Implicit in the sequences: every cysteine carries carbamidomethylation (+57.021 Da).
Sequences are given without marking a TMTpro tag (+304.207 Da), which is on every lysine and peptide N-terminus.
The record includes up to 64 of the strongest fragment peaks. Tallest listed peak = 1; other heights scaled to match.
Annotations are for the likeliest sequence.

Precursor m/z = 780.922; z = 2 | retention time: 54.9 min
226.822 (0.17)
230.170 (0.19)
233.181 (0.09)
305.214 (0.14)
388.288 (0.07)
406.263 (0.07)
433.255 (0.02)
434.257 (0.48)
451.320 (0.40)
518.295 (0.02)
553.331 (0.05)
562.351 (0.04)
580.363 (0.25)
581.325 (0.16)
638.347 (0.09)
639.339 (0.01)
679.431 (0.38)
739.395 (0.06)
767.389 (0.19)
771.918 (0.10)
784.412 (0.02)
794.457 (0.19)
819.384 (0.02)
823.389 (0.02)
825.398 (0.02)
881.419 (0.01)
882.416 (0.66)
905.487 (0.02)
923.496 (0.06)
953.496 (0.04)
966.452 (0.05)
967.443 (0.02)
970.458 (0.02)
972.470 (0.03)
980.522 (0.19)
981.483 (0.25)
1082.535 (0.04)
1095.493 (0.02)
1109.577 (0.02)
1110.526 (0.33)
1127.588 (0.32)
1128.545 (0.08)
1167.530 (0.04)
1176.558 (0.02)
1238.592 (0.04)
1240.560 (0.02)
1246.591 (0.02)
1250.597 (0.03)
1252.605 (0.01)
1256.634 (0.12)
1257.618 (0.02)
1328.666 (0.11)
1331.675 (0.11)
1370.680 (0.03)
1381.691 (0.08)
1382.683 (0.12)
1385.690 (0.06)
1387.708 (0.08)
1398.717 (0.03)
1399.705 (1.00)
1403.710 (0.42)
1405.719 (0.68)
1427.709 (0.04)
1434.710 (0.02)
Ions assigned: 305.214 whole tag, 406.263 a1, 434.257 b1, 451.320 y1, 553.331 a2, 562.351 y2-18, 580.363 y2, 581.325 b2, 638.347 b3, 679.431 y3, 739.395 a4, 767.389 b4, 771.918 prec-18^2, 794.457 y4, 882.416 b5, 905.487 y5-18, 923.496 y5, 980.522 y6, 981.483 b6, 1082.535 a7, 1109.577 y7-18, 1110.526 b7, 1127.588 y7
Candidates, best first:
  EFGEDVEK (0.99)
Modified residues: only the fixed ones
Calculated monoisotopic mass: 1559.8328 Da
Bond coverage: 7 of 7
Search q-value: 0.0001
Observed mass: 1559.829 Da

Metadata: Protease for the digest: trypsin. The instrument was Orbitrap Fusion Lumos.